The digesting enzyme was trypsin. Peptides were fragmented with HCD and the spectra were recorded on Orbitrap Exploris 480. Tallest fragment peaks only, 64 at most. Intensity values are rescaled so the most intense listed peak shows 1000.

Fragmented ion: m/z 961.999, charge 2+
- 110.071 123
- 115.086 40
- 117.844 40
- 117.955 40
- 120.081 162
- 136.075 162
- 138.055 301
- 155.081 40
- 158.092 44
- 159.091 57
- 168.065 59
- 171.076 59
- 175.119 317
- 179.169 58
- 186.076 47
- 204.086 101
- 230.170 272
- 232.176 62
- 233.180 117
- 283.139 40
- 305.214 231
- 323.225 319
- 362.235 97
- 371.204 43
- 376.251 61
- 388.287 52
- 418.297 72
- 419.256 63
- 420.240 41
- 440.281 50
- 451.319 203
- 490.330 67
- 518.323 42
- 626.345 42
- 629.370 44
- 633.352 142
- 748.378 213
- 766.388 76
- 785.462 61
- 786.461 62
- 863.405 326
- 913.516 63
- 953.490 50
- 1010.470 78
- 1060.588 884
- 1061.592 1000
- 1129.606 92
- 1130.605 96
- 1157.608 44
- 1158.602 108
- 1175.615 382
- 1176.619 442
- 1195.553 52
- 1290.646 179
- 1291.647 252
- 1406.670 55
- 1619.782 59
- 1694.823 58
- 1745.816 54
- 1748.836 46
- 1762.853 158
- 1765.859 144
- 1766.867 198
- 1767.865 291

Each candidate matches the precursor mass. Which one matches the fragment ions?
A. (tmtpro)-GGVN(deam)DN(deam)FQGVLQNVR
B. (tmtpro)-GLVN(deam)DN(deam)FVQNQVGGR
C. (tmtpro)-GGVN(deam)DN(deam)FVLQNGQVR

Candidate A.

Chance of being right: 99%
Fragment annotation: 120.081 [imm(F)], 158.092 [y1-NH3], 175.119 [y1], 305.214 [intact tag], 362.235 [b1], 371.204 [y3-NH3], 419.256 [b2], 490.330 [a3], 518.323 [b3], 629.370 [y5], 633.352 [b4], 748.378 [b5], 785.462 [y7], 786.461 [y7 13C], 863.405 [b6], 913.516 [y8], 953.490 [p-NH3++], 1010.470 [b7], 1060.588 [y9], 1061.592 [y9 13C], 1175.615 [y10], 1176.619 [y10 13C], 1195.553 [b9], 1290.646 [y11], 1291.647 [y11 13C]